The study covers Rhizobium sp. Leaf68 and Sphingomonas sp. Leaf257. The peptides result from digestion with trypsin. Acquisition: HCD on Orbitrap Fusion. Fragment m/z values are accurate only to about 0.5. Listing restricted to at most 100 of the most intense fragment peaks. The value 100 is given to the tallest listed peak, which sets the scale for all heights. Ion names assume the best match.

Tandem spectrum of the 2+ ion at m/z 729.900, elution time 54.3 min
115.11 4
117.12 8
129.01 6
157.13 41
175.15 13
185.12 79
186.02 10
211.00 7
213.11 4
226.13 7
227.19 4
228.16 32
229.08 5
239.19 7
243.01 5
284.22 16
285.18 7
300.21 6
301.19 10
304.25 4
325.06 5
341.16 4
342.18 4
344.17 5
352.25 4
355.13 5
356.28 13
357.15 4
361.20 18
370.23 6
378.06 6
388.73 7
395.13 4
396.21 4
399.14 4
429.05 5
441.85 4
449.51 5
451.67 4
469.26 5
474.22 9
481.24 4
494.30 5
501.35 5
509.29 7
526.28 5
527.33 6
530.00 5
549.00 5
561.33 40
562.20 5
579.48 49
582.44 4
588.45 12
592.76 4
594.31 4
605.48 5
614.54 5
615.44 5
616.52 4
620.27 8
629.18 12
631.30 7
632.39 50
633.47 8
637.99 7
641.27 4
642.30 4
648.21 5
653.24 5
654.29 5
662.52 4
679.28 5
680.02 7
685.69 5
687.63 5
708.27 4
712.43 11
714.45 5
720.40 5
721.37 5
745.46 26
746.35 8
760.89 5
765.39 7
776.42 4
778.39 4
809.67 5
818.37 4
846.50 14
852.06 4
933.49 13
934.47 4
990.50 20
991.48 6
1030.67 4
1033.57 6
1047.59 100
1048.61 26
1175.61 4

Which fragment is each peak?
157.13 = a2 or y1-H2O, 175.15 = y1, 185.12 = b2, 284.22 = b3, 304.25 = y2, 344.17 = y3-NH3, 361.20 = y3, 469.26 = b5, 474.22 = y4, 509.29 = b6-NH3, 526.28 = b6, 561.33 = y5, 562.20 = y5 iso1, 579.48 = y12-H2O++, 588.45 = y12++, 632.39 = y6, 633.47 = y6 iso1, 714.45 = b8, 745.46 = y7, 746.35 = y7 iso1, 846.50 = y8, 933.49 = y9, 934.47 = y9 iso1, 990.50 = y10, 991.48 = y10 iso1, 1047.59 = y11, 1048.61 = y11 iso1, 1175.61 = y12

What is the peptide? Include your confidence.
AIVQGGSTIASLGER - 99%

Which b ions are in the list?
b2, b3, b5, b6 and b8.

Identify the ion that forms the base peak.
The peak at m/z 1047.59 comes from y11, that is, the last 11 residues (GGSTIASLGER), charge 1+.